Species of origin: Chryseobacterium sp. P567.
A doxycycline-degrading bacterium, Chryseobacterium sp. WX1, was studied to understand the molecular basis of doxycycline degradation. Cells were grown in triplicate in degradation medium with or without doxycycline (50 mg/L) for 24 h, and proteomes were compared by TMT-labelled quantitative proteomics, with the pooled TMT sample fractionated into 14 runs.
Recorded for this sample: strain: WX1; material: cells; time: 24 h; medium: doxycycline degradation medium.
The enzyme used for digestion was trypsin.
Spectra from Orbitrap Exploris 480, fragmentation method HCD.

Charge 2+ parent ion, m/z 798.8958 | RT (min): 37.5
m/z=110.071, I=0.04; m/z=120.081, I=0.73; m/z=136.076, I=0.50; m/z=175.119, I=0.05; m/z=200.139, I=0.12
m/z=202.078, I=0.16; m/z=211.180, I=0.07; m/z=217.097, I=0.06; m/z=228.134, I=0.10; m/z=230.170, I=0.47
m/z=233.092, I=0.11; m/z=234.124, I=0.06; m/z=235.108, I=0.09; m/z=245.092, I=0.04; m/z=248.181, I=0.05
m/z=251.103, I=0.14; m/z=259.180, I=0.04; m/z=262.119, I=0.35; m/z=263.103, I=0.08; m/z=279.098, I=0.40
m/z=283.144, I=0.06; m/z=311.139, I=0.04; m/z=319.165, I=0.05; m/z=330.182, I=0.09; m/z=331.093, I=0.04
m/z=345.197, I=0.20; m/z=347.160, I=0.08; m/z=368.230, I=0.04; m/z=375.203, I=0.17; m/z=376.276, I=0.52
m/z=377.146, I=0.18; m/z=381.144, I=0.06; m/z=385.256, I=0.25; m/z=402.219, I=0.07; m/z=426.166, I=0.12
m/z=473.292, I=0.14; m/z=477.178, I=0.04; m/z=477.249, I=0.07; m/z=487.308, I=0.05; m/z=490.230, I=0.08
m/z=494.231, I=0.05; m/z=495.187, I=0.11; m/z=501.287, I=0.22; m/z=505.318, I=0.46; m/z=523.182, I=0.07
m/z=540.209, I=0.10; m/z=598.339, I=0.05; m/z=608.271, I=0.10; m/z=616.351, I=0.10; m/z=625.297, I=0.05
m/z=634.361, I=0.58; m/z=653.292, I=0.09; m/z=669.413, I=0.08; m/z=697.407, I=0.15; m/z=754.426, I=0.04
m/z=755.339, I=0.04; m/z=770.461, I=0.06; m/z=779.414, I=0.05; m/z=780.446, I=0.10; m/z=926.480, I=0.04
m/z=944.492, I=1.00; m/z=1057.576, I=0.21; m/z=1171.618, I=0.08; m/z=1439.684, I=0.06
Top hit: YDFNLFYEEK[+229.1629]
Confidence: high
Mods: a TMT 6/10/11-plex tag on K10 | Elemental formula: C74[13C]4H106N13[15N]O22 | Calculated monoisotopic mass: 1595.7711 Da | Share of listed intensity explained: 72% | Bonds covered: 7 of 9 | Observed mass: 1595.777 Da
Peak annotations: {"120.081": "imm. F", "136.076": "imm. Y", "200.139": "int. NL-28", "228.134": "int. NL", "230.170": "whole tag", "234.124": "int. FN-28", "235.108": "int. DF-28", "251.103": "a2", "262.119": "int. FN", "263.103": "int. DF", "279.098": "b2", "283.144": "int. FY-28", "311.139": "int. FY", "375.203": "int. FNL", "376.276": "y1", "377.146": "int. DFN", "426.166": "b3", "487.308": "y2-18", "490.230": "int. DFNL", "505.318": "y2", "523.182": "b4-17", "540.209": "b4", "616.351": "y3-18", "625.297": "a5", "634.361": "y3", "653.292": "b5", "779.414": "y4-18", "926.480": "y5-18", "944.492": "y5", "1057.576": "y6", "1171.618": "y7"}